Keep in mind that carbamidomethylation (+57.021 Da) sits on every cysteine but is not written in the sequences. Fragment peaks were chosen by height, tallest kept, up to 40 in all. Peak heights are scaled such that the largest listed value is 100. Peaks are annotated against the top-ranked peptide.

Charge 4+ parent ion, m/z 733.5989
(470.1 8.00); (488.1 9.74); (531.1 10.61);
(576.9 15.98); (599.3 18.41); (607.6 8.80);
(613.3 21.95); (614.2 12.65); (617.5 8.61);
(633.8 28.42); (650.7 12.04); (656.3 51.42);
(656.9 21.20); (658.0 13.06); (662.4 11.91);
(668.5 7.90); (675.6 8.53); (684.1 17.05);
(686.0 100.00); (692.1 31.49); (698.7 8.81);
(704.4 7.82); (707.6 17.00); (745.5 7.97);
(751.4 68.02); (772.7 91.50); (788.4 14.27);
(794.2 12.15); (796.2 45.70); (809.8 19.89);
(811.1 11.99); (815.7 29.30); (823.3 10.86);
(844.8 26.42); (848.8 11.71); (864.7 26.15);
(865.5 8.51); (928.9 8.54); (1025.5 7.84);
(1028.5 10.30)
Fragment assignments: y14²⁺ 656.3 | y15²⁺ +A 692.1 | y17²⁺ +HA 796.2 | y17³⁺ 531.1 | y18²⁺ +H 864.7 | y18³⁺ 576.9 | y19²⁺ +Q 928.9 | y21²⁺ +AQ 1028.5 | y21³⁺ 686.0 | y23³⁺ +LM(ox) 772.7 | y24³⁺ +E 815.7 | b5 488.1 | b15²⁺ 811.1 | b20²⁺ 1025.5 | b5-H2O 470.1 | b6-H2O 599.3
Candidates:
  (pyro)-QSSDSELM(ox)AQQHHAASTGLASAAGPARPR	90%
Calculated monoisotopic mass: 2930.3689 Da
Error: -0.8 ppm
Share of listed intensity explained: 55%
Cleavages seen: 9 of 28
Protein: SH3 and multiple ankyrin repeat domains protein 3 (Shank3, Q4ACU6)
Protein positions: 1436-1464

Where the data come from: The study's record names Mus musculus and Rattus norvegicus. Sample details: material: brain membrane fraction; treatment: affinity purification with anti-NRX1A; method: Orbitrap Elite, CID top10. Protein digestion was performed with trypsin. The technique used to fragment the peptides was CID. Expect fragment mass errors of up to 0.5 m/z.